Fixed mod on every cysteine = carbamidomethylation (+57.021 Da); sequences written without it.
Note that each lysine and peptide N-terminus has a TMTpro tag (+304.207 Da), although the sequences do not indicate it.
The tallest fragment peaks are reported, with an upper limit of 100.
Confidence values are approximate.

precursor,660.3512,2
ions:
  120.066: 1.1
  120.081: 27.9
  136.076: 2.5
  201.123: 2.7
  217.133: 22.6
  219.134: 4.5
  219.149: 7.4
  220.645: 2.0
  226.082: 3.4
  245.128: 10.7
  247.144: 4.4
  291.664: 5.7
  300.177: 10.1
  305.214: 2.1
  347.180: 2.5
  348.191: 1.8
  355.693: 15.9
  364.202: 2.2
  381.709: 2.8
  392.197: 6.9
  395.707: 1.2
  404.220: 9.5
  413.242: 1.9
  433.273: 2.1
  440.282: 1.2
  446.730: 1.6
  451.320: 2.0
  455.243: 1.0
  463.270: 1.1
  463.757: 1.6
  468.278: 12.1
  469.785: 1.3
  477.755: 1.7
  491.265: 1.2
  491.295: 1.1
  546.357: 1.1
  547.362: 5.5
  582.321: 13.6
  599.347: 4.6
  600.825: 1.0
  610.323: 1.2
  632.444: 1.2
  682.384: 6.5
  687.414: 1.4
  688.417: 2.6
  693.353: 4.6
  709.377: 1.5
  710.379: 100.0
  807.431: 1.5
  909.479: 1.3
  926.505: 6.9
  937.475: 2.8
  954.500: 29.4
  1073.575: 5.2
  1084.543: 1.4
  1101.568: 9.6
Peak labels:
120.066,y1 +T
219.134,y2 +V
610.323,y5 +PFF
468.278,b1 +Y
582.321,b2 +N
710.379,b3 +Q
807.431,b4 +P
954.500,b5 +F
1101.568,b6 +F
201.123,y2-H2O
348.191,y3-H2O
693.353,b3-NH3
937.475,b5-NH3
1084.543,b6-NH3
440.282,a1
682.384,a3
926.505,a5
1073.575,a6
217.133,int PF-CO
219.149,int FV-CO
245.128,int PF
247.144,int FV
392.197,int PFF
491.265,int PFFV
120.081,immonium F
136.076,immonium Y
305.214,tag ion
Top candidate: YNQPFFVT, high
Molecular formula: C58[13C]7H91N11[15N]2O16
Monoisotopic mass: 1318.6882 Da
Backbone bonds with an ion: 7 of 7
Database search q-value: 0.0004
Protein's organism: Mus musculus
Observed mass: 1318.688 Da
Specificity: one end was not made by the enzyme

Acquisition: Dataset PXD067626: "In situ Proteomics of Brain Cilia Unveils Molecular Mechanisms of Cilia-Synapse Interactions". Sample from Mus musculus. Streptavidin bead enrichment of biotinylated proteins, on-bead trypsin digestion, TMTpro labelling, pooling, high-pH reversed-phase fractionation (6 or 12 fractions); nanoLC on Accucore C18 with FAIMS on Orbitrap Exploris 480 or Ascend, HCD MS2. The sample: extract: streptavidin-enriched biotinylated proteins; fraction: fraction 8. Digestion enzyme: trypsin. Ions fragmented via HCD.